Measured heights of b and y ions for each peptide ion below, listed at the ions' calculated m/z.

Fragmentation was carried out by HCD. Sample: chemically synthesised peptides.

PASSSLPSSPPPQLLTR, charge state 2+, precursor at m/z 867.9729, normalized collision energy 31
169.10 11 b2
175.12 6 y1
256.13 10 b3
276.17 2 y2
343.16 8 b4
389.25 1 y3
430.19 12 b5
461.28 3 y8++
502.33 1 y4
504.80 1 y9++
543.28 9 b6
596.84 3 y11++
640.33 1 b7
653.38 1 y12++
727.45 2 y6
740.41 1 y14++
824.50 6 y7
921.55 40 y8
1008.58 8 y9
1095.62 6 y10
1192.67 100 y11
1305.75 5 y12
1392.78 3 y13
1479.82 1 y14
1566.85 1 y15

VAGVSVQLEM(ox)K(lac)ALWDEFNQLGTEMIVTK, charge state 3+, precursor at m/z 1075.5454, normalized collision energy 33
147.11 85 y1
171.11 100 b2
228.13 93 b3
248.16 41 y2
327.20 82 b4
1233.65 47 y11
1356.67 70 y22++
1406.20 92 y23++

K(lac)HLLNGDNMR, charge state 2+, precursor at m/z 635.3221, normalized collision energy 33
175.12 64 y1
306.16 2 y2
338.18 100 b2
420.20 19 y3
451.27 33 b3
535.23 2 y4
535.26 21 y9++
564.35 6 b4
592.25 12 y5
678.39 2 b5
706.29 35 y6
819.38 63 y7
850.44 2 b7
932.46 90 y8

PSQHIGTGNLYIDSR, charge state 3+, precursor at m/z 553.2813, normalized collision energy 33
175.12 17 y1
185.09 5 b2
225.61 2 b4++
245.63 2 y4++
262.15 100 y2
282.15 2 b5++
310.66 3 b6++
313.15 4 b3
327.17 2 y5++
361.19 3 b7++
377.18 27 y3
389.70 3 b8++
446.72 26 b9++
450.21 21 b4
469.24 1 y8++
490.26 54 y4
503.26 8 b10++
548.28 4 y10++
563.29 16 b5
620.32 4 b6
653.33 64 y5
673.35 2 y12++
721.36 4 b7
766.41 13 y6
778.38 6 b8
780.89 7 y14++
880.45 3 y7
892.43 36 b9
937.47 5 y8
1005.51 10 b10
1038.52 2 y9
1095.54 13 y10
1168.57 2 b11
1208.63 3 y11

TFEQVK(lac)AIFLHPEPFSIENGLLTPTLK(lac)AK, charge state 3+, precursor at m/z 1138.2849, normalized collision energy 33
147.11 40 y1
249.12 85 b2
378.17 34 b3
418.27 61 y3
506.22 37 b4
605.29 31 b5
729.45 100 y6
805.41 23 b6
830.50 68 y7
943.58 51 y8
1113.69 32 y10
1227.73 23 y11
1304.72 27 y23++
1703.96 26 y15

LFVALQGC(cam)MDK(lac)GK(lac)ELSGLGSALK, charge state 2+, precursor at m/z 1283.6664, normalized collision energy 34
147.11 24 y1
261.16 80 b2
360.23 100 b3
431.27 46 b4
475.29 82 y5
645.39 27 y7
732.43 43 y8
974.55 41 y10
1231.69 37 y12